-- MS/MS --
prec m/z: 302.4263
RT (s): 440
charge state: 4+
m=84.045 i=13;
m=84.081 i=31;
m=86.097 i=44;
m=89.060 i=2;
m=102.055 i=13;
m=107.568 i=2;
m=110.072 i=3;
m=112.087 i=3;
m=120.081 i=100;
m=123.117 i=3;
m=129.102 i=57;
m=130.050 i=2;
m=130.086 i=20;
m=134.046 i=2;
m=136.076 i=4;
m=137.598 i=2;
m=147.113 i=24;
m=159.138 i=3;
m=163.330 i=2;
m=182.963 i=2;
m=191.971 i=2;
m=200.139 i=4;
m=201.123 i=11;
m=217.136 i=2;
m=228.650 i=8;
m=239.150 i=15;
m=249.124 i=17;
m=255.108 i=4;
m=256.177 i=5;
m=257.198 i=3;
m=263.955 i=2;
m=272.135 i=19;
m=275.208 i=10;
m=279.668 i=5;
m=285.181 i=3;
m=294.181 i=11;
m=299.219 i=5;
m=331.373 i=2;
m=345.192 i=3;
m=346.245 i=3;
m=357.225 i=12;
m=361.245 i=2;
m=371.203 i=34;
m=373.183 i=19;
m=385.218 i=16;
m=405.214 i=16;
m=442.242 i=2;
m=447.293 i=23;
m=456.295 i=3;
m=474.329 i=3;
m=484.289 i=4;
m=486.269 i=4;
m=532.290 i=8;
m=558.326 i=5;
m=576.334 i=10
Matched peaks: 147.11: y1, 275.21: y2, 346.25: y3, 447.29: y4, 576.33: y5, 256.18: b2, 371.20: b3, 484.29: b4, 129.10: y1-H2O, 130.09: y1-NH3, 257.20: y2-H2O, 558.33: y5-H2O, 279.67: y5-H2O++, 239.15: b2-NH3, 120.08: b2-NH3++, 456.30: a4, 200.14: int. AK, 272.14: int. RD, 385.22: int. RDL, 532.29: int. RDLF, 84.05: immonium E-H2O, 84.08: immonium K-NH3, 86.10: immonium L/I, 102.06: immonium E, 112.09: immonium R-NH3
ID: VRDLFETAKK (99%)
Mods: none; Molecular formula: C54H91N15O16; Theoretical neutral mass: 1205.6768 Da; Precursor mass error: -0.6 ppm; Intensity explained: 75%; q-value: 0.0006; Species: Helicobacter pylori

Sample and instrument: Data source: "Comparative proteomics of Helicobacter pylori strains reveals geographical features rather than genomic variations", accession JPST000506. The sample: organism: Helicobacter pylori. Protease: trypsin.